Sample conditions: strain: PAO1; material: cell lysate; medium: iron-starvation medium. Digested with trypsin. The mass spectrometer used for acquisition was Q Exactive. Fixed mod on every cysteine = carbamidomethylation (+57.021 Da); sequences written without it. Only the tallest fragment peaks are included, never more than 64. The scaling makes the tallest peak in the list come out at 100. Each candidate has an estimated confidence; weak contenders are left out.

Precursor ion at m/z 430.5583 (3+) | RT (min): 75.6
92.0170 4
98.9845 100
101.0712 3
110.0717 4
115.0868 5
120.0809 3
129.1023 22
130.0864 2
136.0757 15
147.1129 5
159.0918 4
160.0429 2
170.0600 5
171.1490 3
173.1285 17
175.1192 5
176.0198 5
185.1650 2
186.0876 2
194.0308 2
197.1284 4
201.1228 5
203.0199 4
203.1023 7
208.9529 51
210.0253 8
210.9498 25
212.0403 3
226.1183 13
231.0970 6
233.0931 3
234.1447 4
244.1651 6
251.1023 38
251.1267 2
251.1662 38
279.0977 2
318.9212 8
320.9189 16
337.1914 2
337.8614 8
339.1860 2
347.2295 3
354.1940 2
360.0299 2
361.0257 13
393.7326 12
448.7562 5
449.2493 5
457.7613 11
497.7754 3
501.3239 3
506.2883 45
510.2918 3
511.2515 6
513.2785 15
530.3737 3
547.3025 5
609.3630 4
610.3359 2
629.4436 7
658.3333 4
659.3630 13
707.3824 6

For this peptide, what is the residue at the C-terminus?
R, that is, arginine.

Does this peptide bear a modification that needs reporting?
No, none to report.

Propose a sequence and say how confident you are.
DYPQLGDIRGR [almost certain]

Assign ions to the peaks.
101.0712 is imm. Q | 136.0757 is imm. Y | 175.1192 is y1 | 251.1023 is a2 | 251.1662 is y4++ | 279.0977 is b2 | 337.1914 is y6++ | 337.8614 is y9+++ | 393.7326 is y7++ | 448.7562 is y8-H2O++ | 449.2493 is y8-NH3++ | 457.7613 is y8++ | 497.7754 is y9-NH3++ | 501.3239 is y4 | 506.2883 is y9++ | 511.2515 is internal-PQLGD